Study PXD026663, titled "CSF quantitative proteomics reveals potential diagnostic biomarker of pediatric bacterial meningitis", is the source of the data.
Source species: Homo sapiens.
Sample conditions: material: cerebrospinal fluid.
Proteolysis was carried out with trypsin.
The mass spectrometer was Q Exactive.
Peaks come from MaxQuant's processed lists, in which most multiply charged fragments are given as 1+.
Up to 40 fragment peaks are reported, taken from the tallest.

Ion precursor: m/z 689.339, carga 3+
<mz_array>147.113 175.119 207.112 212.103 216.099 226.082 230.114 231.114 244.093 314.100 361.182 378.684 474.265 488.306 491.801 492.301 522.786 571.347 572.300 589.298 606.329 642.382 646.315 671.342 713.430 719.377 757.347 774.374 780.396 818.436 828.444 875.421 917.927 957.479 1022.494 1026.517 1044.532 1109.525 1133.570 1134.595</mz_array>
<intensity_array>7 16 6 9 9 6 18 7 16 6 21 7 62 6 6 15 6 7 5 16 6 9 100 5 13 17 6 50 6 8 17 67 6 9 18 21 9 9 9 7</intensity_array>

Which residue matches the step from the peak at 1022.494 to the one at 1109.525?
The peaks are 87.031 apart, matching serine (S) with residue mass 87.032.

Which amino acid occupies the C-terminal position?
Arginine, R.

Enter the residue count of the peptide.
19 amino acid residues.

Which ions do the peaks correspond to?
y1 = 175.119, internal TQ-H2O = 212.103, internal TQ = 230.114, internal TQ iso1 = 231.114, y3 = 361.182, y7-H2O^2 = 378.684, y4 = 474.265, b5 = 571.347, y5 = 589.298, b6 = 642.382, y6 = 646.315, b7 = 713.430, y7-NH3 = 757.347, y7 = 774.374, b8 = 828.444, y8 = 875.421, b9 = 957.479, y9 = 1022.494, b10-H2O = 1026.517, b10 = 1044.532, y10 = 1109.525

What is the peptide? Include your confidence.
* KIDTIAADESFTQGDLGER [confident, 99%]

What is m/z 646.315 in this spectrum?
The ion y6 gives the peak at m/z 646.315; it corresponds to the last 6 residues (GDLGER), charge 1+.

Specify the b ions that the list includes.
b5, b6, b7, b8, b9 and b10.